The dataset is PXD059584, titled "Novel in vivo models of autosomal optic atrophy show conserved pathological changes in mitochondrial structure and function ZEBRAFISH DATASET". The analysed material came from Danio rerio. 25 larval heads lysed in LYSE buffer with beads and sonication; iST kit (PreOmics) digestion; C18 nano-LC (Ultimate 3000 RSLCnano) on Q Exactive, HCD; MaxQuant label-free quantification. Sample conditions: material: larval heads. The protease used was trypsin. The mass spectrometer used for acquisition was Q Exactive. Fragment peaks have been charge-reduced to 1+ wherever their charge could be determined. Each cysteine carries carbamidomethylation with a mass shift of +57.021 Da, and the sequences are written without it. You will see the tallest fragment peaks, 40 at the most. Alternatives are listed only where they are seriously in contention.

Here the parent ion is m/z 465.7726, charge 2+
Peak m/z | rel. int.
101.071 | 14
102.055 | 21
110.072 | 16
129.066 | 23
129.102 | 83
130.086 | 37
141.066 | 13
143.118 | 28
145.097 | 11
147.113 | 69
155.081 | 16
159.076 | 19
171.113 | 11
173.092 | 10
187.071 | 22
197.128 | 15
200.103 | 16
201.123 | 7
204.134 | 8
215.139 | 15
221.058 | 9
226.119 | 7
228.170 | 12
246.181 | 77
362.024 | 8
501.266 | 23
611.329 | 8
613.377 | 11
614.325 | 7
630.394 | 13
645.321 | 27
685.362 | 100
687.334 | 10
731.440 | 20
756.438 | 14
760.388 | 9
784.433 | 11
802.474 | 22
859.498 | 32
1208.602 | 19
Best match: AGATIRDVK, 99%
Modified residues: none; Chemical formula: C39H71N13O13; Theoretical neutral mass: 929.5294 Da; Precursor mass error: +1.3 ppm; Bonds covered: 6 of 8; Protein match: NAD(P) transhydrogenase, mitochondrial isoform X1 (nnt, A0AC58I8H8); Protein positions: 105-113
Explained peaks: 685.362 -> b7 | 129.102 -> y1-H2O | 246.181 -> y2 | 147.113 -> y1 | 130.086 -> y1-NH3 | 859.498 -> y8 | 129.066 -> b2 | 802.474 -> y7 | 731.440 -> y6 | 200.103 -> b3 | 155.081 -> internal AT-H2O | 215.139 -> internal TI | 197.128 -> internal TI-H2O | 756.438 -> a8 | 101.071 -> a2 | 630.394 -> y5 | 228.170 -> y2-H2O | 145.097 -> internal AT-CO | 784.433 -> b8 | 173.092 -> internal AT